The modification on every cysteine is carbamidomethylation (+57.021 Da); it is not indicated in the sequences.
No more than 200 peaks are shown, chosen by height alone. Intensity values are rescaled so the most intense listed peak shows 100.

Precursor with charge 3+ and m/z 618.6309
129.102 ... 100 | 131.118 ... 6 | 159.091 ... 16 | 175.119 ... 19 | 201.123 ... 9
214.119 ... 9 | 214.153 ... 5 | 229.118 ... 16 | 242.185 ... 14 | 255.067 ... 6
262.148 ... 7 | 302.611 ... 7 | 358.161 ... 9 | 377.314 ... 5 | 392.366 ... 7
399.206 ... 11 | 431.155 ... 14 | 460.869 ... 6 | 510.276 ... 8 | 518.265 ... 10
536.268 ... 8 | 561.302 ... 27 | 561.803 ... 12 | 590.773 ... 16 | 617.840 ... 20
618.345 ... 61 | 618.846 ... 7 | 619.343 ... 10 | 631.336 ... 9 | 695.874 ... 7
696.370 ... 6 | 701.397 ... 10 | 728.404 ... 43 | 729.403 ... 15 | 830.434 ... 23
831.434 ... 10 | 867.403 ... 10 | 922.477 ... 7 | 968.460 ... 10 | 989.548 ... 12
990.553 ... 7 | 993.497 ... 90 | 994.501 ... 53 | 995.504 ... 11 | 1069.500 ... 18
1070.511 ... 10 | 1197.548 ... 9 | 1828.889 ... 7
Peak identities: 175.119 is y1, 1069.500 is y9, 159.091 is imm. W, 590.773 is y10-17^2+, 229.118 is b2, 431.155 is internal-DEW, 399.206 is y3, 867.403 is y7, 968.460 is y8, 518.265 is y4-18, 1070.511 is y9 isotope, 1197.548 is y10, 358.161 is b3, 201.123 is a2, 536.268 is y4, 262.148 is y2
Matches:
1) IDEWLQTTTETHHSR - 0.99
Modified residues: none
Monoisotopic mass: 1852.8704 Da
Error: +0.3 ppm
Share of listed intensity explained: 24%
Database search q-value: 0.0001
Protein match: Nephrocystin 3-like N-terminal domain-containing protein (ASPBRDRAFT_211648, A0A1L9U3L0)
Organism: Aspergillus brasiliensis
Residues whose order the peaks leave open: I1-D2, W4-L5, T9-T11

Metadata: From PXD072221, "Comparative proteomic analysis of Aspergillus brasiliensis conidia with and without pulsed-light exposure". Sample from Aspergillus brasiliensis CBS 101740. The sample: strain: CBS 101740; material: conidia; treatment: pulsed light; dose: 1.24 J/cm2. Enzyme used for proteolysis: trypsin. The data come from Q Exactive HF.